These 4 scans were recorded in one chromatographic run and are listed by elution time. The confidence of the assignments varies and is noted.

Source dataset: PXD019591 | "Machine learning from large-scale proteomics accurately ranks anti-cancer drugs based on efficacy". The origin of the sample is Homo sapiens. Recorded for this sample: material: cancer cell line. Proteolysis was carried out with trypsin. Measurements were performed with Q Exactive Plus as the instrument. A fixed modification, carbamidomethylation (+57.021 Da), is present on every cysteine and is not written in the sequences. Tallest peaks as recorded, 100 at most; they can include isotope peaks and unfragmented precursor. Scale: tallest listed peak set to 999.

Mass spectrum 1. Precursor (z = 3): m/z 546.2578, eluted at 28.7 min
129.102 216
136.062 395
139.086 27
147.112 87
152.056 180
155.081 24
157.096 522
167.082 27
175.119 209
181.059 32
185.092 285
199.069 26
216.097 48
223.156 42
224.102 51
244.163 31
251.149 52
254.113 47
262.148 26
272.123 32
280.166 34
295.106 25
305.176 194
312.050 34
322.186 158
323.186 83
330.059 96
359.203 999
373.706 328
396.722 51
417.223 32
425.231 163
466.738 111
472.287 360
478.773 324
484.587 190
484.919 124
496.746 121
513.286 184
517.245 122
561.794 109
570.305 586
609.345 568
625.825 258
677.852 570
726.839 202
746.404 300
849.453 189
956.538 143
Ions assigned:
mz,ion
175.12,y1
262.15,y2
359.20,y3
472.29,y4
609.35,y5
305.18,y5 2+
746.40,y6
373.71,y6 2+
956.54,y8
478.77,y8 2+
726.84,y12 2+
517.25,y13 3+
185.09,b2
272.12,b3
513.29,y9-H3PO4 2+
570.31,y10-H3PO4 2+
677.85,y12-H3PO4 2+
167.08,b2-H2O
254.11,b3-H2O
157.10,a2
216.10,int. SQ
223.16,int. IH-CO
251.15,int. IH
Possible identities:
#1 SPSQNS[Phospho]PIHHIPSR (secure, 99%)

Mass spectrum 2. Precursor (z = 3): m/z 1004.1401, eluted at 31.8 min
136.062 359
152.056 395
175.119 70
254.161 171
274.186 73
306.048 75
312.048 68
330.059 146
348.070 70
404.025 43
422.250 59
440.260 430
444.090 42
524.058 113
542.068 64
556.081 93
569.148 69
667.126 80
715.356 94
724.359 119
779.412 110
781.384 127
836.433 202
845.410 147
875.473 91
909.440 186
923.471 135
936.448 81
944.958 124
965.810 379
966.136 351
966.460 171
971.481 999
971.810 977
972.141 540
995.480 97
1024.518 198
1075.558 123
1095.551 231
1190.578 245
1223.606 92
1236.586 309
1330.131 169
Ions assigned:
mz,ion
175.12,y1
274.19,y2
254.16,b2
422.25,b4
875.47,b9
1075.56,b11
1190.58,b12
724.36,b14 2+
781.38,b15 2+
845.41,b16 2+
909.44,b17 2+
944.96,b18 2+
995.48,b19 2+
440.26,y4-H3PO4
779.41,y7-H3PO4
836.43,y8-H3PO4
923.47,y9-H3PO4
1024.52,y10-H3PO4
1095.55,y11-H3PO4
1223.61,y12-H3PO4
1330.13,y26-H3PO4 2+
715.36,b14-H2O 2+
936.45,b18-NH3 2+
971.48,precursor-H3PO4 3+
971.81,precursor-H3PO4 3+ 13C
972.14,precursor-H3PO4 3+ 13C2
Possible identities:
#1 PRPAPAVGEAEDKENQQATSGPNQPS[Phospho]VR (secure, 99%)

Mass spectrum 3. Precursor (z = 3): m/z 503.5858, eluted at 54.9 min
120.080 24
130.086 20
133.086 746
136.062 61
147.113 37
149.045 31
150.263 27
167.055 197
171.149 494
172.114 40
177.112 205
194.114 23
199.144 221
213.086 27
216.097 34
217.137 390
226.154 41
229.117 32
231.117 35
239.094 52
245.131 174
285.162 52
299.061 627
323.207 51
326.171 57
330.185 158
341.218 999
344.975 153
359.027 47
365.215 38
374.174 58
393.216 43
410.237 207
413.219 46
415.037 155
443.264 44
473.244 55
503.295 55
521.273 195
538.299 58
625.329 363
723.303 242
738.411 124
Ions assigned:
mz,ion
147.11,y1
341.22,y3
723.30,y6
199.14,b2
330.19,b3
443.26,b4
130.09,y1-NH3
226.15,y2-H2O
323.21,y3-H2O
410.24,y4-H3PO4
538.30,y5-H3PO4
625.33,y6-H3PO4
738.41,y7-H3PO4
171.15,a2
216.10,int. SQ
217.14,int. ML-CO
231.12,int. VM
245.13,int. ML
374.17,int. MLE
473.24,int. VMLE
Possible identities:
#1 VVMLETLSQS[Phospho]PPK (secure, 98%)

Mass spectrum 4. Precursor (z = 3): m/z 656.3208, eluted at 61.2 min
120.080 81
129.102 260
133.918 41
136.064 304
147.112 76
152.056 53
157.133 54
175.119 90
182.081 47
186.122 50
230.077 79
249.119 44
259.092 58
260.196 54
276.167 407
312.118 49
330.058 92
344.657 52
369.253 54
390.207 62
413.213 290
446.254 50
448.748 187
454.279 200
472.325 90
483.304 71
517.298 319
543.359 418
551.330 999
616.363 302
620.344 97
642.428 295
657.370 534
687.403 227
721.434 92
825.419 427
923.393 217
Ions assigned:
mz,ion
147.11,y1
260.20,y2
446.25,y4
517.30,y5
616.36,y6
687.40,y7
369.25,b3
483.30,b4
923.39,b8
129.10,y1-H2O
120.08,b2-NH3 2+
825.42,b8-H3PO4
413.21,b8-H3PO4 2+
Possible identities:
#1 RVLNT[Phospho]GSDVEEAVADALK (uncertain, 45%)
#2 RVLNTGS[Phospho]DVEEAVADALK (uncertain, 40%)
The site of the modification is ambiguous.